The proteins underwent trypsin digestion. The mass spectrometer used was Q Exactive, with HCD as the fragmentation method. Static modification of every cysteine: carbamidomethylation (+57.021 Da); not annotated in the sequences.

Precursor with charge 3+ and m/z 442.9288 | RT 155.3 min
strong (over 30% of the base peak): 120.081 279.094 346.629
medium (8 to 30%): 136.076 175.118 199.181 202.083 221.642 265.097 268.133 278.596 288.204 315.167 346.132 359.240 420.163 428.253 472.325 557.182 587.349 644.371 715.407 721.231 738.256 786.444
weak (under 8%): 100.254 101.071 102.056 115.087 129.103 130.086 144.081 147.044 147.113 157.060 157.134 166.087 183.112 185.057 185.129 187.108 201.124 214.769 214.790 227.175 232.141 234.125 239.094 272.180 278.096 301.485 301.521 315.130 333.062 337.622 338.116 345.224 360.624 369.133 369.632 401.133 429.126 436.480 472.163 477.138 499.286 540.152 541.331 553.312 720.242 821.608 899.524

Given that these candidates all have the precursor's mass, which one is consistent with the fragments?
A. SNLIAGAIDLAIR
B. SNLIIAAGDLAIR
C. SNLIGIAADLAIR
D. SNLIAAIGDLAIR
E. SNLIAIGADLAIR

Final answer: B, SNLIIAAGDLAIR. Matched b and y ions: 10 for A, 13 for B, 9 for C, 11 for D and 11 for E.

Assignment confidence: 0.99
Identified fragments: y1 (175.12), y2 (288.20), y3 (359.24), y4 (472.33), y5 (587.35), y6 (644.37), y7 (715.41), y8 (786.44), y9 (899.52), b2 (202.08), b3 (315.17), b4 (428.25), b5 (541.33), b2-NH3 (185.06), internal AAGD (315.13)